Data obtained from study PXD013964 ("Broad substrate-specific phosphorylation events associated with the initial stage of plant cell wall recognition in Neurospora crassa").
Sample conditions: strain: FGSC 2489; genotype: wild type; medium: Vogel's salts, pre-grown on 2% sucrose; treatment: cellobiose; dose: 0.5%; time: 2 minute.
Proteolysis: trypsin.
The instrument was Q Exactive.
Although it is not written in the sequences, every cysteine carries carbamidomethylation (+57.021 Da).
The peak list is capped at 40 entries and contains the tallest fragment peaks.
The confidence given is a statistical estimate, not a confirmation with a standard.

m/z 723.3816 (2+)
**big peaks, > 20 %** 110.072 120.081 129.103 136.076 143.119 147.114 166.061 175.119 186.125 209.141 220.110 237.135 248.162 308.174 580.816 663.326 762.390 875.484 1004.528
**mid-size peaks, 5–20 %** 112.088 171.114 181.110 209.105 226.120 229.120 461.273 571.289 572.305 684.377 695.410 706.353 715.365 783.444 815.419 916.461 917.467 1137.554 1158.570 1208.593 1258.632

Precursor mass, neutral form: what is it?
Evaluating 2 × (m/z − 1.00728) gives 1444.749 Da.

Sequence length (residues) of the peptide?
Peptide length = 12 residues.

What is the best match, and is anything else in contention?
AVDREIVSQCIR
Assignment confidence: firm

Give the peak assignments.
112.088: immonium R-NH3, 143.119: a2, 171.114: b2, 175.119: y1, 571.289: b5, 572.305: y9-NH3 2+, 580.816: y9 2+, 663.326: y5, 684.377: b6, 762.390: y6, 783.444: b7, 875.484: y7, 1004.528: y8, 1158.570: b10, 1258.632: y10-NH3